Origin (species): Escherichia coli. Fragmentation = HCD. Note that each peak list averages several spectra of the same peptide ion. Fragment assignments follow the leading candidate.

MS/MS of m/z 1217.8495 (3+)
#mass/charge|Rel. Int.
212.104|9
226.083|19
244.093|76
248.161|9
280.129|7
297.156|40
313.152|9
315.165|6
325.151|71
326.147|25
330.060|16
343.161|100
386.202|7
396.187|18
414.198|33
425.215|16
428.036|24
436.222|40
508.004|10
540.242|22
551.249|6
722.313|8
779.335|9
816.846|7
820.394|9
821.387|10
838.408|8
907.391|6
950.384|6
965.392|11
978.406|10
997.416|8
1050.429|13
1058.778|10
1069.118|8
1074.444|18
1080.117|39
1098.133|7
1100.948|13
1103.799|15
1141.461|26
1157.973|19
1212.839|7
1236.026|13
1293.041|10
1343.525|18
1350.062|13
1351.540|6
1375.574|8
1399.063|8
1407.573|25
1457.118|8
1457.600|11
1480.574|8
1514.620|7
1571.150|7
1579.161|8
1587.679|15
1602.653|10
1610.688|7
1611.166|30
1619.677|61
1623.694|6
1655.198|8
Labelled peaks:
248.161  y2 +TK
436.222  y4 +GM
551.249  y5 +D
779.335  y7 +NN
997.416  y9 +SM
1141.461  y11 +GS
1343.525  y13 +SD
1480.574  y14 +H
978.406  y19^2+
1050.429  y21^2+ +GS
1100.948  y22^2+ +T
1157.973  y23^2+ +N
1236.026  y25^2+ +GV
1293.041  y26^2+ +N
1350.062  y27^2+ +N
1407.573  y28^2+ +D
1457.118  y29^2+ +V
1571.150  y31^2+ +NN
1619.677  y32^2+ +P
1655.198  y33^2+ +A
1103.799  y33^3+
244.093  b2 +EN
343.161  b3 +V
414.198  b4 +A
838.408  b8
1375.574  y28-CH4SO^2+
1399.063  y28-NH3^2+
1587.679  y32-CH4SO^2+
1610.688  y32-H2O^2+
1611.166  y32-NH3^2+
226.083  b2-H2O
325.151  b3-H2O
396.187  b4-H2O
722.313  b7-NH3
820.394  b8-H2O
821.387  b8-NH3
315.165  a3
386.202  a4
212.104  int. PN
326.147  int. PNN
425.215  int. PNNV
540.242  int. PNNVD
1457.600  y29^2+ M+1
Leading candidate: ENVAPNNVDNNGVNTGSGGTM(ox)LHSDGSSMNNDGMTK, almost certain
Calculated monoisotopic mass: 3650.5268 Da | Matched intensity: 77% | Backbone bonds with an ion: 21 of 35 | Protein's organism: Escherichia coli